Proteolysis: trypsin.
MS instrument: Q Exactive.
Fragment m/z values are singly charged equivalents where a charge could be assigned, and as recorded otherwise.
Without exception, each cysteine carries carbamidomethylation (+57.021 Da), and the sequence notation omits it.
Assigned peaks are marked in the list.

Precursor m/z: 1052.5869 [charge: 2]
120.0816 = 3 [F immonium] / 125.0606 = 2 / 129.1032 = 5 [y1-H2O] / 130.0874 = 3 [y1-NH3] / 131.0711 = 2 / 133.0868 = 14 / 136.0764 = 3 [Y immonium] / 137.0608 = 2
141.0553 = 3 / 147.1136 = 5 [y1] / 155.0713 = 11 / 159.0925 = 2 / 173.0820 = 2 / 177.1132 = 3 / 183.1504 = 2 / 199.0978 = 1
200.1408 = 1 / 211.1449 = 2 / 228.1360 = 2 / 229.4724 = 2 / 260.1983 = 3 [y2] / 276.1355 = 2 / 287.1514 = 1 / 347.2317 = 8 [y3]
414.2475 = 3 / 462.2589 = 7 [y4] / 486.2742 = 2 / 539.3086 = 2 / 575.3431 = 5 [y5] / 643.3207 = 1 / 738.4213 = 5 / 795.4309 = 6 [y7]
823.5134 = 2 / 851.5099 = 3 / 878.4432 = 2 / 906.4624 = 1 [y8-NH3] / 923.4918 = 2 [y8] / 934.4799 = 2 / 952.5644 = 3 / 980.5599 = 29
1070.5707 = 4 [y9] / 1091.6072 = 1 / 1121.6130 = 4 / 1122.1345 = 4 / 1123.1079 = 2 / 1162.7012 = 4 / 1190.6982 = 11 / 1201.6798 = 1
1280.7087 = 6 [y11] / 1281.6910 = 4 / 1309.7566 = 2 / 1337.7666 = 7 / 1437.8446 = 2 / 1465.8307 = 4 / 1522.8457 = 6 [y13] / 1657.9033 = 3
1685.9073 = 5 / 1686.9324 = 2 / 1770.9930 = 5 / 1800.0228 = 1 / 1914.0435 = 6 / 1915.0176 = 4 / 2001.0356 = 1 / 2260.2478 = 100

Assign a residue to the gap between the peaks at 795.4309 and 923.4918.
The residue mass of glutamine (Q) is 128.0586, which matches the gap of 128.0609.

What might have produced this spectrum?
1) TRPINLEPIFQGYIDSLK: strong

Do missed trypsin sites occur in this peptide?
No, none.

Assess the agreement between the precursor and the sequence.
The calculated m/z comes out at 1052.5755, for an error of +10.8 ppm.

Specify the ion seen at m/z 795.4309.
m/z: 795.4309 | Ion: y7 | Description: the last 7 residues (GYIDSLK), charge 1+

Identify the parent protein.
Keratin, type II cytoskeletal 2 epidermal (KRT2, P35908), residues 220 to 237.